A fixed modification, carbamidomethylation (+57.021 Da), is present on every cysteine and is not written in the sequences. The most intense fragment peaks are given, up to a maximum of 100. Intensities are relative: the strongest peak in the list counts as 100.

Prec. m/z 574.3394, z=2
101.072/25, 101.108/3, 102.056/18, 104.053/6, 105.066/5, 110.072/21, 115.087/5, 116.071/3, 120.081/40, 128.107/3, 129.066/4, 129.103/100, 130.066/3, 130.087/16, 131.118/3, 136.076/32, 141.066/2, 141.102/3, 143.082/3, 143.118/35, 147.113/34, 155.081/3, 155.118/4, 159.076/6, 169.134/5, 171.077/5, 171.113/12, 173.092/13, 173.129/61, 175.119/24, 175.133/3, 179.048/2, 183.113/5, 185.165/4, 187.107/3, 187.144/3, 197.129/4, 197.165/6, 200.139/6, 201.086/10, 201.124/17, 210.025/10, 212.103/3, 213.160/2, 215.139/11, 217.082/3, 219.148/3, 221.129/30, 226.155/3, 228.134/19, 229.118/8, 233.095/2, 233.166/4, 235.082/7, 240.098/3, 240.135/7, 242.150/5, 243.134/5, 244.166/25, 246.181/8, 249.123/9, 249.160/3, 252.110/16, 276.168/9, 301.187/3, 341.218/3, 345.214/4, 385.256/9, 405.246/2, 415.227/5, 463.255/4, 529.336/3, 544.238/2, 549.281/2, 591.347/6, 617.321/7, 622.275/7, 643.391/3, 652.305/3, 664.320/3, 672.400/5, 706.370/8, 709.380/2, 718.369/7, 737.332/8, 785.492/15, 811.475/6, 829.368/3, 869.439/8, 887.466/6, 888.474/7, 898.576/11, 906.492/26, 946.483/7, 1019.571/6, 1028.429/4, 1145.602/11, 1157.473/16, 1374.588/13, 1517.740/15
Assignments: 147.113 (y1 +K), 244.166 (y2 +P), 345.214 (y3 +T), 529.336 (y5 +LA), 906.492 (y8 +YVD), 1019.571 (y9 +L), 405.246 (b3 +KLY), 129.103 (y1-18), 130.087 (y1-17), 226.155 (y2-18), 888.474 (y8-18), 101.108 (a1), 136.076 (Y immonium)
Peptide: KLYVDLATPK
Posterior probability: 99%
PTMs: none; Elemental formula: C54H90N12O15; Calculated mass: 1146.6649 Da; Error: -0.5 ppm; Intensity explained: 26%; Bond coverage: 7 of 9; From protein: RRM domain-containing protein (Tb03.27F10.290, Q57WY6); Protein's organism: Trypanosoma brucei; Measured neutral mass: 1146.664 Da; Stretches of unproven order: V4-D5, L6-A7

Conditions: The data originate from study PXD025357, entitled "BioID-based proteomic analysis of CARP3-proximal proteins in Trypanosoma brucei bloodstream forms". Source species: Trypanosoma brucei. The sample: material: cells; time: bloodstream form. enzyme=trypsin. Run on Q Exactive. These are deconvoluted peaks, so an ion of higher charge, the precursor included, can appear at its 1+ m/z.